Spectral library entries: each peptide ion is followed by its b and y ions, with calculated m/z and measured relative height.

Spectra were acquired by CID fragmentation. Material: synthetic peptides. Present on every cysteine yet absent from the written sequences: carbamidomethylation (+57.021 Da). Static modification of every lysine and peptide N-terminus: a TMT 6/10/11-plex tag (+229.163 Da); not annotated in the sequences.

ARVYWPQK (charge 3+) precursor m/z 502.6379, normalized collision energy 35
#1 188.642 21 "y1^2"
#2 229.158 106 "b2^2"
#3 252.671 11 "y2^2"
#4 278.692 43 "b3^2"
#5 301.207 330 "b1"
#6 360.224 170 "b4^2"
#7 376.276 362 "y1"
#8 394.237 64 "y4^2"
#9 453.263 447 "b5^2"
#10 457.308 43 "b2"
#11 475.768 43 "y5^2"
#12 504.334 21 "y2"
#13 556.377 21 "b3"
#14 565.819 192 "b7^2"
#15 601.387 1000 "y3"
#16 603.353 96 "y7^2"
#17 719.440 85 "b4"
#18 787.466 64 "y4"
#19 905.519 106 "b5"
#20 950.530 21 "y5"
#21 1130.631 11 "b7"

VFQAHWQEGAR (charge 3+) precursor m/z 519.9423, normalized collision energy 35
#1 175.119 50 "y1"
#2 303.178 210 "y3"
#3 329.239 60 "b1"
#4 373.683 40 "y6^2"
#5 406.734 480 "b5^2"
#6 432.220 190 "y4"
#7 442.212 360 "y7^2"
#8 476.307 160 "b2"
#9 477.731 110 "y8^2"
#10 499.774 300 "b6^2"
#11 541.760 30 "y9^2"
#12 560.279 560 "y5"
#13 563.803 220 "b7^2"
#14 604.366 270 "b3"
#15 615.294 80 "y10^2"
#16 628.325 240 "b8^2"
#17 656.835 130 "b9^2"
#18 675.403 860 "b4"
#19 692.354 170 "b10^2"
#20 746.358 1000 "y6"
#21 812.462 190 "b5"
#22 883.417 100 "y7"
#23 954.454 20 "y8"
#24 998.541 20 "b6"

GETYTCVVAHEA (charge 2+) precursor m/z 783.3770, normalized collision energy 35
#1 356.156 80 "y3"
#2 416.234 30 "b2"
#3 427.194 50 "y4"
#4 517.282 10 "b3"
#5 526.262 30 "y5"
#6 625.330 30 "y6"
#7 674.332 340 "b10^2"
#8 680.345 40 "b4"
#9 738.853 1000 "b11^2"
#10 941.424 60 "b6"
#11 1040.492 150 "b7"
#12 1139.560 240 "b8"
#13 1150.520 10 "y10"
#14 1210.598 390 "b9"

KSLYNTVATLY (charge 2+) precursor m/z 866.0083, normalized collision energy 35
#1 532.829 69 "b5^2"
#2 583.353 278 "b6^2"
#3 587.428 28 "b1"
#4 632.887 514 "b7^2"
#5 668.405 653 "b8^2"
#6 674.460 14 "b2"
#7 718.929 1000 "b9^2"
#8 775.471 389 "b10^2"
#9 787.544 42 "b3"
#10 950.608 42 "b4"
#11 1064.651 42 "b5"
#12 1165.698 28 "b6"
#13 1264.767 83 "b7"
#14 1335.804 69 "b8"
#15 1436.851 14 "b9"

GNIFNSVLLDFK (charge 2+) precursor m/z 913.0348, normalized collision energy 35
#1 287.192 20 "b1"
#2 376.276 140 "y1"
#3 401.235 140 "b2"
#4 514.319 130 "b3"
#5 523.344 1000 "y2"
#6 638.371 190 "y3"
#7 661.387 120 "b4"
#8 751.455 170 "y4"
#9 769.943 20 "y11^2"
#10 775.430 180 "b5"
#11 862.462 160 "b6"
#12 864.539 280 "y5"
#13 961.530 220 "b7"
#14 963.608 90 "y6"
#15 1050.640 130 "y7"
#16 1074.615 230 "b8"
#17 1164.683 160 "y8"
#18 1187.699 180 "b9"
#19 1302.725 810 "b10"
#20 1311.751 160 "y9"
#21 1424.835 50 "y10"
#22 1449.794 50 "b11"
#23 1538.878 10 "y11"

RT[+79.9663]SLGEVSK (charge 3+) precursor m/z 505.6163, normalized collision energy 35
#1 193.639 30 "b1^2"
#2 232.158 10 "y2^2"
#3 281.692 10 "y3^2"
#4 284.146 310 "b2^2"
#5 327.662 130 "b3^2"
#6 346.213 20 "y4^2"
#7 374.724 40 "y5^2"
#8 376.276 350 "y1"
#9 384.204 160 "b4^2"
#10 386.271 20 "b1"
#11 412.715 210 "b5^2"
#12 431.266 20 "y6^2"
#13 463.308 1000 "y2"
#14 474.782 40 "y7^2"
#15 477.236 950 "b6^2"
#16 526.771 330 "b7^2"
#17 562.376 380 "y3"
#18 567.285 10 "b2"
#19 570.287 60 "b8^2"
#20 654.317 10 "b3"
#21 691.419 140 "y4"
#22 748.440 410 "y5"
#23 767.401 20 "b4"
#24 824.423 20 "b5"
#25 861.524 40 "y6"
#26 948.556 160 "y7"
#27 953.465 20 "b6"

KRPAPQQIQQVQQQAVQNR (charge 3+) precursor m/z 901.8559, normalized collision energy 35
#1 289.162 56 "y2"
#2 372.268 139 "b2^2"
#3 417.220 167 "y3"
#4 420.795 28 "b3^2"
#5 456.313 167 "b4^2"
#6 486.254 28 "y8^2"
#7 504.840 56 "b5^2"
#8 516.289 167 "y4"
#9 568.869 278 "b6^2"
#10 587.326 472 "y5"
#11 599.818 28 "y10^2"
#12 632.898 528 "b7^2"
#13 663.847 139 "y11^2"
#14 689.440 583 "b8^2"
#15 715.385 500 "y6"
#16 720.389 28 "y12^2"
#17 743.529 194 "b2"
#18 753.469 1000 "b9^2"
#19 817.499 1000 "b10^2"
#20 840.582 111 "b3"
#21 843.443 583 "y7"
#22 848.448 417 "y14^2"
#23 867.033 806 "b11^2"
#24 911.619 83 "b4"
#25 931.062 778 "b12^2"
#26 932.493 111 "y16^2"
#27 971.502 639 "y8"
#28 981.019 111 "y17^2"
#29 995.092 750 "b13^2"
#30 1008.672 28 "b5"
#31 1059.070 611 "y18^2"
#32 1059.121 639 "b14^2"
#33 1070.570 500 "y9"
#34 1094.639 917 "b15^2"
#35 1136.730 83 "b6"
#36 1144.174 639 "b16^2"
#37 1198.629 444 "y10"
#38 1208.203 417 "b17^2"
#39 1264.789 1000 "b7"
#40 1326.687 361 "y11"
#41 1377.873 83 "b8"
#42 1439.771 167 "y12"
#43 1505.932 83 "b9"
#44 1567.830 83 "y13"
#45 1633.990 28 "b10"
#46 1733.059 28 "b11"
#47 1792.941 83 "y15"
#48 1961.031 56 "y17"

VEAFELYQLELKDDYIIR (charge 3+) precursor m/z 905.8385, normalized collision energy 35
#1 329.239 104 "b1"
#2 401.287 39 "y3"
#3 458.281 195 "b2"
#4 529.318 195 "b3"
#5 564.350 1000 "y4"
#6 576.335 78 "y7^2"
#7 632.877 143 "y8^2"
#8 676.387 195 "b4"
#9 679.377 662 "y5"
#10 697.398 143 "y9^2"
#11 753.940 130 "y10^2"
#12 794.404 143 "y6"
#13 805.429 559 "b5"
#14 817.969 247 "y11^2"
#15 918.513 428 "b6"
#16 956.043 130 "y13^2"
#17 961.556 247 "b12^2"
#18 1019.069 961 "b13^2"
#19 1020.564 208 "y14^2"
#20 1076.583 1000 "b14^2"
#21 1081.577 182 "b7"
#22 1094.099 182 "y15^2"
#23 1129.617 364 "y16^2"
#24 1151.662 130 "y7"
#25 1158.114 325 "b15^2"
#26 1194.138 273 "y17^2"
#27 1209.635 221 "b8"
#28 1214.656 455 "b16^2"
#29 1264.746 91 "y8"
#30 1271.198 273 "b17^2"
#31 1322.719 91 "b9"
#32 1393.789 91 "y9"
#33 1451.762 104 "b10"
#34 1506.873 91 "y10"
#35 1564.846 26 "b11"
#36 1634.932 13 "y11"

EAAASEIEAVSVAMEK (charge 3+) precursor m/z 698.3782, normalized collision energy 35
#1 359.213 45 "b1"
#2 376.276 796 "y1"
#3 430.250 23 "b2"
#4 447.252 45 "y6^2"
#5 496.786 45 "y7^2"
#6 501.287 45 "b3"
#7 505.318 773 "y2"
#8 572.324 91 "b4"
#9 636.359 1000 "y3"
#10 653.368 227 "y10^2"
#11 659.356 91 "b5"
#12 707.396 863 "y4"
#13 717.889 68 "y11^2"
#14 788.399 114 "b6"
#15 796.924 68 "y13^2"
#16 806.464 182 "y5"
#17 832.442 23 "y14^2"
#18 867.961 68 "y15^2"
#19 893.496 182 "y6"
#20 901.483 68 "b7"
#21 1030.525 68 "b8"
#22 1101.562 68 "b9"
#23 1200.631 114 "b10"

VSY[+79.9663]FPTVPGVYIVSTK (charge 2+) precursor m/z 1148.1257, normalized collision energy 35
#1 329.239 20 "b1"
#2 376.276 60 "y1"
#3 416.271 30 "b2"
#4 477.323 20 "y2"
#5 564.355 100 "y3"
#6 659.300 50 "b3"
#7 663.424 70 "y4"
#8 776.508 50 "y5"
#9 806.369 250 "b4"
#10 818.979 10 "y13^2"
#11 903.422 30 "b5"
#12 939.571 110 "y6"
#13 940.494 40 "y14^2"
#14 984.010 30 "y15^2"
#15 1004.469 50 "b6"
#16 1038.640 40 "y7"
#17 1095.661 60 "y8"
#18 1103.538 240 "b7"
#19 1192.714 1000 "y9"
#20 1200.590 20 "b8"
#21 1257.612 20 "b9"
#22 1291.782 80 "y10"
#23 1356.680 60 "b10"
#24 1392.830 30 "y11"
#25 1489.883 300 "y12"
#26 1519.744 30 "b11"
#27 1632.828 30 "b12"
#28 1636.951 70 "y13"
#29 1731.896 50 "b13"
#30 1879.981 10 "y14"
#31 1919.976 10 "b15"
#32 1967.013 40 "y15"

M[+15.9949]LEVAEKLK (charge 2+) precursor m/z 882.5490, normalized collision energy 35
#1 376.276 430 "y1"
#2 377.206 200 "b1"
#3 488.334 110 "y4^2"
#4 489.360 320 "y2"
#5 490.290 140 "b2"
#6 523.852 130 "y5^2"
#7 573.387 360 "y6^2"
#8 619.332 300 "b3"
#9 637.908 230 "y7^2"
#10 694.915 550 "b8^2"
#11 718.401 250 "b4"
#12 789.438 190 "b5"
#13 846.618 1000 "y3"
#14 918.480 280 "b6"
#15 975.660 320 "y4"
#16 1046.697 550 "y5"
#17 1145.766 450 "y6"
#18 1274.808 270 "y7"
#19 1275.738 190 "b7"
#20 1387.892 310 "y8"
#21 1388.822 350 "b8"

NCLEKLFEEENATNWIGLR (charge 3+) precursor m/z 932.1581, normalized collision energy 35
#1 288.203 10 "y2"
#2 344.213 90 "b1"
#3 345.224 150 "y3"
#4 458.309 80 "y4"
#5 504.244 120 "b2"
#6 552.318 390 "b5^2"
#7 587.304 20 "y10^2"
#8 608.860 890 "b6^2"
#9 617.328 90 "b3"
#10 644.388 140 "y5"
#11 682.394 710 "b7^2"
#12 716.347 10 "y12^2"
#13 746.370 1000 "b4"
#14 758.431 160 "y6"
#15 811.437 890 "b9^2"
#16 859.478 240 "y7"
#17 875.958 800 "b10^2"
#18 968.498 410 "b12^2"
#19 1019.022 230 "b13^2"
#20 1025.052 550 "y15^2"
#21 1044.558 410 "y9"
#22 1076.043 310 "b14^2"
#23 1089.573 40 "y16^2"
#24 1103.628 20 "b5"
#25 1146.115 200 "y17^2"
#26 1169.083 400 "b15^2"
#27 1173.601 390 "y10"
#28 1216.712 100 "b6"
#29 1226.131 500 "y18^2"
#30 1254.136 210 "b17^2"
#31 1302.644 560 "y11"
#32 1310.678 510 "b18^2"
#33 1363.781 40 "b7"
#34 1431.686 280 "y12"
#35 1492.823 30 "b8"
#36 1578.755 210 "y13"
#37 1691.839 100 "y14"
#38 1864.952 10 "b11"